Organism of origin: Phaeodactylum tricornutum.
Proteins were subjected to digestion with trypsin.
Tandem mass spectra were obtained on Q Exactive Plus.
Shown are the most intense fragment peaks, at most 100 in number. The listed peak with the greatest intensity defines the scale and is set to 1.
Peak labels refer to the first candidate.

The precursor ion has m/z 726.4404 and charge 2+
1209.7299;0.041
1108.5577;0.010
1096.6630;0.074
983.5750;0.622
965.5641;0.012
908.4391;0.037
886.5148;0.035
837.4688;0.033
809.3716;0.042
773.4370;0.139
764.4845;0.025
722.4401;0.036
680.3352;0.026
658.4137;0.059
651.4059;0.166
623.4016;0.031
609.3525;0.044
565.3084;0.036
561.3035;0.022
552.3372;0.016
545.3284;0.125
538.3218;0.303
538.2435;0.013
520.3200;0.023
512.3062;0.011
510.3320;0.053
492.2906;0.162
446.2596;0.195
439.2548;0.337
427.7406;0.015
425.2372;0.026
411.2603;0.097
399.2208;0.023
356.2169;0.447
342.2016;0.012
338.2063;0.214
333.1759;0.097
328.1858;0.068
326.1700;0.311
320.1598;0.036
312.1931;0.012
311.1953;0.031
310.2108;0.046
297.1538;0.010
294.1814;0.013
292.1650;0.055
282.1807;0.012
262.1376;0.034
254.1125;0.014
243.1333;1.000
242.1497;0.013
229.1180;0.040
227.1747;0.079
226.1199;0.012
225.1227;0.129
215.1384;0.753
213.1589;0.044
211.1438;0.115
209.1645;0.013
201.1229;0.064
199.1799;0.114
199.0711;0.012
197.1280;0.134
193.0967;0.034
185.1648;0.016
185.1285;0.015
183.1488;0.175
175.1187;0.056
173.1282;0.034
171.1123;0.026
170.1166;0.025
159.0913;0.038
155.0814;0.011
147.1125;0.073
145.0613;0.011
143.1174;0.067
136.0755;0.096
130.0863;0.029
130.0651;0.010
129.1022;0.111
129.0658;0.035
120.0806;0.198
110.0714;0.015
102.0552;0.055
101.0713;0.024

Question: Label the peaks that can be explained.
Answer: 147.1125 = y1; 262.1376 = y2; 333.1759 = y3; 446.2596 = y4; 545.3284 = y5; 658.4137 = y6; 773.4370 = y7; 886.5148 = y8; 983.5750 = y9; 492.2906 = y9^2+; 1096.6630 = y10; 243.1333 = b2; 356.2169 = b3; 129.1022 = y1-H2O; 130.0863 = y1-NH3; 965.5641 = y9-H2O; 225.1227 = b2-H2O; 338.2063 = b3-H2O; 102.0552 = a1; 215.1384 = a2; 183.1488 = internal LP-CO; 185.1285 = internal IA; 185.1648 = internal IV-CO; 199.1799 = internal IL-CO; 201.1229 = internal ID-CO; 211.1438 = internal LP; 213.1589 = internal IV; 227.1747 = internal IL; 229.1180 = internal ID; 326.1700 = internal PID; 328.1858 = internal DIV; 342.2016 = internal IDI; 399.2208 = internal VIAD; 439.2548 = internal LPID; 538.3218 = internal PIDIV; 651.4059 = internal PIDIVI

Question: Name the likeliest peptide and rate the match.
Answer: EILLPIDIVIADK, confident

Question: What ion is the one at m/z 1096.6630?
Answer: The peak at m/z 1096.6630 is y10: the last 10 residues (LPIDIVIADK), charge 1+.

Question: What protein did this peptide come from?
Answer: Phosphoglycerate kinase (PGK1, Q9M7P7), residues 303 to 315.